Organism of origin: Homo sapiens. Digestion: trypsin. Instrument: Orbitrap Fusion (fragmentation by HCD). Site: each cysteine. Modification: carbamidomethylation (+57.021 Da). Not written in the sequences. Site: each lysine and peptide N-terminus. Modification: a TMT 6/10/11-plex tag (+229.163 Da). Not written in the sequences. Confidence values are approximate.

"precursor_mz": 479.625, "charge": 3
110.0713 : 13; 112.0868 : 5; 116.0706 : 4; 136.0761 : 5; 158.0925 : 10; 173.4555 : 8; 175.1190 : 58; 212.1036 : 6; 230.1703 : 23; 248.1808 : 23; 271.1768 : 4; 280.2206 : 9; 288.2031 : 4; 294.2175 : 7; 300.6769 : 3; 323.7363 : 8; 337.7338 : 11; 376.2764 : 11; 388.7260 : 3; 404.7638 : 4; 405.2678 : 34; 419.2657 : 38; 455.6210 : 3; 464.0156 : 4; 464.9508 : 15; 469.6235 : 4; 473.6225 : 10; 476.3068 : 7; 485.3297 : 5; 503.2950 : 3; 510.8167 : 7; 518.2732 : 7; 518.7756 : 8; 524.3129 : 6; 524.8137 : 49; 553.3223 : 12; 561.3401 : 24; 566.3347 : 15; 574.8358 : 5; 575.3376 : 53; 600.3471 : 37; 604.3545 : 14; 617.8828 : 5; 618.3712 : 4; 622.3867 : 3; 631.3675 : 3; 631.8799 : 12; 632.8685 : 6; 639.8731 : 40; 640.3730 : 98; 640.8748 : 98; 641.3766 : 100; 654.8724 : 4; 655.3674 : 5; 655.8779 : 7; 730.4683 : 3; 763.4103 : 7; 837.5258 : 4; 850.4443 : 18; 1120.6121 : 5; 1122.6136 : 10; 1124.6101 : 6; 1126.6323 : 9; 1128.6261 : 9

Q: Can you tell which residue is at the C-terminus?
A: R (arginine).

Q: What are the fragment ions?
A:
- y1 +R, 175.12
- y2 +L, 288.20
- y4 +NT, 503.30
- y5 +P, 600.35
- y5²⁺, 300.68
- y6 +Y, 763.41
- y7 +S, 850.44
- b1²⁺ +K, 294.22
- b2²⁺ +S, 337.73
- b3 +Y, 837.53
- b3²⁺, 419.27
- b5²⁺ +PN, 524.81
- b6²⁺ +T, 575.34
- b7²⁺ +L, 631.88
- y1-NH3, 158.09
- y2-NH3, 271.18
- b6-H2O²⁺, 566.33
- precursor-H2O³⁺, 473.62
- immonium R-NH3, 112.09
- immonium Y, 136.08
- cleaved tag, 230.17

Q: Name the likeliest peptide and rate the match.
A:
1. KSYPNTLR - firm, 99%

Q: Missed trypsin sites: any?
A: 1, on the C-terminal side of K1.

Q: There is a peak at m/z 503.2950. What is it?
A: At m/z 503.2950 the ion is y4, which denotes the last 4 residues (NTLR), charge 1+.

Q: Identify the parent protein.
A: Tektin-3 (TEKT3, Q9BXF9), residues 478 to 485.